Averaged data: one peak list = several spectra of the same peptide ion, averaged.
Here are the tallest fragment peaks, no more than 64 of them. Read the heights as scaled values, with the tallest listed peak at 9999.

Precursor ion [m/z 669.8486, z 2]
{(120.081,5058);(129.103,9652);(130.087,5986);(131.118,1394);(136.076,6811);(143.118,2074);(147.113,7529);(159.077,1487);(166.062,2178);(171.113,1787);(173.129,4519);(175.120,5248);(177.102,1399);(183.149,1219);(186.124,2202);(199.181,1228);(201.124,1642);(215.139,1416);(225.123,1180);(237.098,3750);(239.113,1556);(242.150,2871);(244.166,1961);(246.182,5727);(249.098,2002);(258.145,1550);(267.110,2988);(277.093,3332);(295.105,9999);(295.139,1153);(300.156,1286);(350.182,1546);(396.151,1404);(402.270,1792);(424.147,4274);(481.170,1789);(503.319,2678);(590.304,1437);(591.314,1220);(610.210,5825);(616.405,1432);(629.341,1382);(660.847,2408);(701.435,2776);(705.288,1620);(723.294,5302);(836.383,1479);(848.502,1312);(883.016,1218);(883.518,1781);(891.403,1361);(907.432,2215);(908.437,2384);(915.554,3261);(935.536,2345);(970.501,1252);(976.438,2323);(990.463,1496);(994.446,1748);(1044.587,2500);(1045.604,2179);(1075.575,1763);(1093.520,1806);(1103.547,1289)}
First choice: [+27.9949]-EHEGEIITGVVK (confidence 99%)
PTMs: formylation on the N-terminus
Calculated monoisotopic mass: 1337.6827 Da
Protein match: Transcription termination/antitermination protein NusA (nusA, P0AFF6)
Location: 132-143
Species: Escherichia coli
Marked peaks:
{(120.081,5058) (unknown);(129.103,9652) (y1-H2O);(130.087,5986) (y1-NH3);(131.118,1394) (unknown);(136.076,6811) (unknown);(143.118,2074) (unknown);(147.113,7529) (y1);(159.077,1487) (int. TG);(166.062,2178) (unknown);(171.113,1787) (unknown);(173.129,4519) (unknown);(175.120,5248) (unknown);(177.102,1399) (unknown);(183.149,1219) (unknown);(186.124,2202) (unknown);(199.181,1228) (unknown);(201.124,1642) (unknown);(215.139,1416) (int. IT);(225.123,1180) (unknown);(237.098,3750) (unknown);(239.113,1556) (unknown);(242.150,2871) (unknown);(244.166,1961) (unknown);(246.182,5727) (y2);(249.098,2002) (unknown);(258.145,1550) (int. TGV);(267.110,2988) (a2);(277.093,3332) (b2-H2O);(295.105,9999) (b2);(295.139,1153) (unknown);(300.156,1286) (int. GEI);(350.182,1546) (unknown);(396.151,1404) (a3);(402.270,1792) (y4);(424.147,4274) (b3);(481.170,1789) (b4);(503.319,2678) (y5);(590.304,1437) (unknown);(591.314,1220) (unknown);(610.210,5825) (b5);(616.405,1432) (y6);(629.341,1382) (unknown);(660.847,2408) (precursor-H2O(2+));(701.435,2776) (unknown);(705.288,1620) (b6-H2O);(723.294,5302) (b6);(836.383,1479) (b7);(848.502,1312) (unknown);(883.016,1218) (unknown);(883.518,1781) (unknown);(891.403,1361) (unknown);(907.432,2215) (unknown);(908.437,2384) (unknown);(915.554,3261) (y9);(935.536,2345) (unknown);(970.501,1252) (unknown);(976.438,2323) (b9-H2O);(990.463,1496) (unknown);(994.446,1748) (b9);(1044.587,2500) (y10);(1045.604,2179) (y10 isotope);(1075.575,1763) (unknown);(1093.520,1806) (b10);(1103.547,1289) (unknown)}

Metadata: Sample organism: Escherichia coli. Spectra were acquired by HCD fragmentation.